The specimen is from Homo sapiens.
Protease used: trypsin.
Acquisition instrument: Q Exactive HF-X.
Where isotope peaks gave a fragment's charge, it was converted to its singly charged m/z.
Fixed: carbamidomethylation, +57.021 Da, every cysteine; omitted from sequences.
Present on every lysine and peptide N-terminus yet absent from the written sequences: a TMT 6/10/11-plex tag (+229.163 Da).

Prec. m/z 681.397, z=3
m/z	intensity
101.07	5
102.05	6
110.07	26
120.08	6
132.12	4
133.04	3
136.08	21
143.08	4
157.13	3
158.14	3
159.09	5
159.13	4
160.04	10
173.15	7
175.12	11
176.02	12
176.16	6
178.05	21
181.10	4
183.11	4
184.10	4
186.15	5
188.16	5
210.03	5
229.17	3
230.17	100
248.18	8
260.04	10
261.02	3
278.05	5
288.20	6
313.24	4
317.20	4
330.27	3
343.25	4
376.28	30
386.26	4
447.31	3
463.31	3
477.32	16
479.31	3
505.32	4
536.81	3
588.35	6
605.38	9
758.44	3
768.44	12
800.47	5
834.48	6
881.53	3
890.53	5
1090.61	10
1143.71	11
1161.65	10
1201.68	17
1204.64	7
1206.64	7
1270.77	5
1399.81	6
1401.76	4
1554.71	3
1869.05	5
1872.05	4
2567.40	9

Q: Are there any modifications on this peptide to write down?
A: Modifications to report: none.

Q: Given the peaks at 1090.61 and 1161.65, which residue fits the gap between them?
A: Measured gap 71.04 versus residue mass 71.04: a match to alanine (A).

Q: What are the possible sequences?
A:
* SKSEAEALYQTK (99%)

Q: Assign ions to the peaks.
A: {"101.07": "immonium Q", "102.05": "immonium E", "136.08": "immonium Y", "230.17": "whole tag", "317.20": "b1", "376.28": "y1", "477.32": "y2", "536.81": "b6-H2O++", "588.35": "y3-NH3", "605.38": "y3", "768.44": "y4", "881.53": "y5", "890.53": "b4", "1090.61": "b6", "1161.65": "b7"}

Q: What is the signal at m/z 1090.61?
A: m/z 1090.61 represents b6, namely the first 6 residues (SKSEAE), charge 1+.

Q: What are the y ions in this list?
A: y1, y2, y3, y4 and y5.

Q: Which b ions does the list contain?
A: b1, b4, b6 and b7.